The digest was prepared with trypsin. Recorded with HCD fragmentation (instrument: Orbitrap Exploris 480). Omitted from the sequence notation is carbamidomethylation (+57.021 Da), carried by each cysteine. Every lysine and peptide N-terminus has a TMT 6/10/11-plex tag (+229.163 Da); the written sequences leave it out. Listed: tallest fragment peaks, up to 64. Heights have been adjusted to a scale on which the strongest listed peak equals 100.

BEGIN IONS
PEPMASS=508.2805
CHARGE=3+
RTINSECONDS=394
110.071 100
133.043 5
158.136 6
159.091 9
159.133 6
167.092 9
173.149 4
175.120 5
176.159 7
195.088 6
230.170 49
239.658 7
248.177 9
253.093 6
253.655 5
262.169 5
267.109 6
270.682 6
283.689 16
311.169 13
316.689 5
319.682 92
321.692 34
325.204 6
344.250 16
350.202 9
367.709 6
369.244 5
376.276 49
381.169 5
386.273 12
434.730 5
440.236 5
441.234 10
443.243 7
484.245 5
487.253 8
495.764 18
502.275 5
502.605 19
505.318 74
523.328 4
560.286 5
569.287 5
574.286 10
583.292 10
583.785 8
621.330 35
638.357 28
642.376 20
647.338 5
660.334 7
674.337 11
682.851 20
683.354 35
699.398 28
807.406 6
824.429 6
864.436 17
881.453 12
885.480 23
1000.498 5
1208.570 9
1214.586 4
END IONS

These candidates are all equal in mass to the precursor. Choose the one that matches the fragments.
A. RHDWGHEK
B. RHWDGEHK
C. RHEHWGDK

Final answer: A, RHDWGHEK.

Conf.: 99%
Ion assignments: y1 376.276 | y2 505.318 | y3 642.376 | y3^2 321.692 | y4 699.398 | y4^2 350.202 | y5 885.480 | y5^2 443.243 | y6 1000.498 | y7^2 569.287 | b1 386.273 | b2 523.328 | b2^2 262.169 | b3 638.357 | b3^2 319.682 | b4 824.429 | b5 881.453 | b5^2 441.234 | b7^2 574.286 | y5-NH3^2 434.730 | y7-H2O^2 560.286 | b2-NH3^2 253.655 | b3-NH3 621.330 | b3-NH3^2 311.169 | b4-NH3 807.406 | b5-NH3 864.436 | parent-H2O^3 502.275 | parent-NH3^3 502.605 | int. GH-CO 167.092 | int. GH 195.088 | int. HD 253.093 | int. HE 267.109 | int. WGH 381.169 | imm(H) 110.071 | imm(W) 159.091 | tag ion 230.170